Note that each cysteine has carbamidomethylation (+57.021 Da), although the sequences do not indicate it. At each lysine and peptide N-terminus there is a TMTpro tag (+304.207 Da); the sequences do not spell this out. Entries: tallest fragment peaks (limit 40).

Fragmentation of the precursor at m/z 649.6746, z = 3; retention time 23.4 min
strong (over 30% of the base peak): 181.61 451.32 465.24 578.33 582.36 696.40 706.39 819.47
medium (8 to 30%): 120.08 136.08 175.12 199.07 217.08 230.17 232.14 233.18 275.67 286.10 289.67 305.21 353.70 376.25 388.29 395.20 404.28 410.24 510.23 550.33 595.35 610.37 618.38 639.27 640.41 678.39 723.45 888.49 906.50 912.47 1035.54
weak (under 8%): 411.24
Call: CLQLSESENMK
Chance of being right: 0.99
PTMs: only the fixed ones; Chemical formula: C69[13C]14H141N17[15N]4O27S2; Calculated mass: 1946.0098 Da; Intensity explained: 59%; Bond coverage: 9 of 10; Source protein: Protein Spindly (SPDL1, Q96EA4); Taxon: Homo sapiens; Precursor neutral mass: 1946.002 Da; Residues whose order the peaks leave open: S7-E8
Fragment annotation: 451.32 y1, 706.39 b3, 465.24 b1, 578.33 b2, 819.47 b4, 696.40 y3, 582.36 y2, 217.08 SE internal, 305.21 cleaved tag, 906.50 b5, 1035.54 b6, 678.39 a3, 888.49 b5-18, 199.07 SE-18 internal, 550.33 a2, 912.47 y5

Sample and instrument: The biological source of the sample is Homo sapiens. Conditions of this sample: material: Merkel cell carcinoma cells. Digested with trypsin. Tandem mass spectra were obtained on Orbitrap Eclipse by means of HCD fragmentation.